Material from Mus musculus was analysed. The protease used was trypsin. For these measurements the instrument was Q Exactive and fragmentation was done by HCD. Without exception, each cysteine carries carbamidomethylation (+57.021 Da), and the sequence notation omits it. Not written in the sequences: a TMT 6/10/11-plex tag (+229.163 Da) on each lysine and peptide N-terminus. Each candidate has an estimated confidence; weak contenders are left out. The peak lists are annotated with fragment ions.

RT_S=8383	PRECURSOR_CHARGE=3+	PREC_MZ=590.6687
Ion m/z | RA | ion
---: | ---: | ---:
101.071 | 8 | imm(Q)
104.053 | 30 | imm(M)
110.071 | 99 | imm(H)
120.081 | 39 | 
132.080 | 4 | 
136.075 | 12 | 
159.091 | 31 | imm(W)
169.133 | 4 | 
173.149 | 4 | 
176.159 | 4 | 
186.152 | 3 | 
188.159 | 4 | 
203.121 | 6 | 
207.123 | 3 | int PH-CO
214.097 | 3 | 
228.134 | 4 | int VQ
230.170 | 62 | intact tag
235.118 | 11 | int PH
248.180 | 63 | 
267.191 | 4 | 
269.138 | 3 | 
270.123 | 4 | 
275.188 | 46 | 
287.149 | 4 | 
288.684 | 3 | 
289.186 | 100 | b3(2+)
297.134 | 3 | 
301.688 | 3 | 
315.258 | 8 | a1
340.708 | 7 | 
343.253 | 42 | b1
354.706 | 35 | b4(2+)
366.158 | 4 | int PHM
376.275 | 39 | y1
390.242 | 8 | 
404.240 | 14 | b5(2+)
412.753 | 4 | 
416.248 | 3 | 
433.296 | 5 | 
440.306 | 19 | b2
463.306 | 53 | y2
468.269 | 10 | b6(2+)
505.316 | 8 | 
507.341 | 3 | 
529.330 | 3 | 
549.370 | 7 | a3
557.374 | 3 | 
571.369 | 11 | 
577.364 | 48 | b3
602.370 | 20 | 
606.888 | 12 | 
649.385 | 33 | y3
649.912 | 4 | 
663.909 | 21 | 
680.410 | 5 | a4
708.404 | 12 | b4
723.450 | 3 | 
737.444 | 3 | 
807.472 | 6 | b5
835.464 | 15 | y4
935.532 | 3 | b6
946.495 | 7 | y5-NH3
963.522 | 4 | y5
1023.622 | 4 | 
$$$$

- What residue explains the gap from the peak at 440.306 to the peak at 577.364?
  A difference of 137.058 is observed; it matches histidine (H), residue mass 137.059.

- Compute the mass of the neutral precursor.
  1768.984 Da, from (m/z − 1.00728) × 3.

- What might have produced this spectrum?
  LPHMVQWWSK (99%)

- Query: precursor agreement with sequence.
  Calculated m/z: 590.6690; error: -0.6 ppm.

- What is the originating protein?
  7-methylguanosine phosphate-specific 5'-nucleotidase (Nt5c3b, Q3UFY7), residues 99 to 108.

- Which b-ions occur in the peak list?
  b1, b2, b3, b4, b5 and b6.

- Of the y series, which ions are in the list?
  y1, y2, y3, y4 and y5.